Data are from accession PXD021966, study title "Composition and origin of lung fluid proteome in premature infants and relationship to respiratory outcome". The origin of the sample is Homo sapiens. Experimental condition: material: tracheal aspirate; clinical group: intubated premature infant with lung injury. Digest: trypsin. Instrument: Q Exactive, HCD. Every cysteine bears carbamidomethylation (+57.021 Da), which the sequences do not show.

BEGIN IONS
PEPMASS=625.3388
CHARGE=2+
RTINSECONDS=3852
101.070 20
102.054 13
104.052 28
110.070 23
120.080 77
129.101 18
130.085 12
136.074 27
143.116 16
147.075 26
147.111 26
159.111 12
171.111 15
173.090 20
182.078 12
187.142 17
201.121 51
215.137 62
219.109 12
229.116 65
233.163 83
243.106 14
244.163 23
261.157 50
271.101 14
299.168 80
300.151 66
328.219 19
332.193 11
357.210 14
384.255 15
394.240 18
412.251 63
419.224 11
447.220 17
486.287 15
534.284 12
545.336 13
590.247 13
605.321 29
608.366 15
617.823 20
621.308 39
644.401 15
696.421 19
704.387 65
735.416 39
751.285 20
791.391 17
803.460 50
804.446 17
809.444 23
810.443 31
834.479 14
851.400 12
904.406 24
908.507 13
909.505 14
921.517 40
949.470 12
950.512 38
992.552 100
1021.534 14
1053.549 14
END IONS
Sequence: DLAFVVASQATK [99%]
Elemental formula: C56H92N14O18
Monoisotopic mass: 1248.6714 Da
Precursor error: -6.7 ppm
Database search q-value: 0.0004
Protein match: IgGFc-binding protein (FCGBP, Q9Y6R7)
Residues whose order the peaks leave open: D1-L2, S8-T11
Peak annotations:
m/z 101.070: imm. Q
m/z 120.080: imm. F
m/z 129.101: y1-H2O
m/z 130.085: y1-NH3
m/z 147.111: y1
m/z 201.121: a2
m/z 229.116: b2
m/z 300.151: b3
m/z 332.193: internal-LAF
m/z 357.210: internal-VVAS
m/z 419.224: a4
m/z 447.220: b4
m/z 534.284: y5
m/z 605.321: y6
m/z 704.387: y7
m/z 803.460: y8